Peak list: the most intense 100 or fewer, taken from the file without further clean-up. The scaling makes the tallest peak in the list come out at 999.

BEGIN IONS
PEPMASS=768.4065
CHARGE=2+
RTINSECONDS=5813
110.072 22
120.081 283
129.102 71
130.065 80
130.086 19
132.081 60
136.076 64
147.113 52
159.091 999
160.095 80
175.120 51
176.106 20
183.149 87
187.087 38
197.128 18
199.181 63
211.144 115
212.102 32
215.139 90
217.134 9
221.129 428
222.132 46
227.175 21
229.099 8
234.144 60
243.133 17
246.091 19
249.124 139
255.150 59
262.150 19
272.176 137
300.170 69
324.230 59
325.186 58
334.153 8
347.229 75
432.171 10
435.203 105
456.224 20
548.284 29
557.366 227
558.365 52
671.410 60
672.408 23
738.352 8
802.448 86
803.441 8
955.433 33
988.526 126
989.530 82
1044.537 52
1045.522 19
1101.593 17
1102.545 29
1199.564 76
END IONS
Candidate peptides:
  TFWLWMNPLLSK, secure
Mods: none | Elemental formula: C76H110N16O16S | Monoisotopic mass: 1534.8006 Da | Bonds covered: 9 of 11 | Neutral mass: 1534.798 Da | Order taken from the database: T1-F2, P8-L9
Ions assigned: 120.081 F immonium, 129.102 y1-H2O, 130.086 y1-NH3, 147.113 y1, 159.091 W immonium, 160.095 W immonium isotope, 183.149 int(PL-CO), 199.181 int(LL-CO), 211.144 int(PL), 212.102 int(NP), 221.129 a2, 222.132 a2 isotope, 227.175 int(LL), 234.144 y2, 246.091 int(MN), 249.124 b2, 272.176 int(WL-CO), 300.170 int(WL), 324.230 int(PLL), 325.186 int(NPL), 334.153 int(FW), 347.229 y3, 432.171 int(WMN), 435.203 b3, 456.224 int(MNPL), 548.284 b4, 557.366 y5, 558.365 y5 isotope, 671.410 y6, 672.408 y6 isotope, 802.448 y7, 988.526 y8, 989.530 y8 isotope

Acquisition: This sample is of Arabidopsis thaliana origin. The study sought candidate interactors of post-Golgi Rab GTPases in Arabidopsis roots. GFP-tagged RAB-A5c, RAB-A2a and RAB-G3f were pulled down with anti-GFP beads from crosslinked microsomes, with untagged wild-type Col-0 plants as control, about three replicates per line. Interactor lists were ranked by comparing the proteomes. Experimental condition: strain: Col-0; material: roots; treatment: naphthyl acetic acid; dose: 5 µM; time: 3 days after treatment (17 days growth); medium: 0.3x Murashige and Skoog, 1% sucrose, liquid; extract: anti-GFP co-immunoprecipitation of crosslinked microsomes. Proteins were proteolysed with trypsin. Spectrometer: Q Exactive.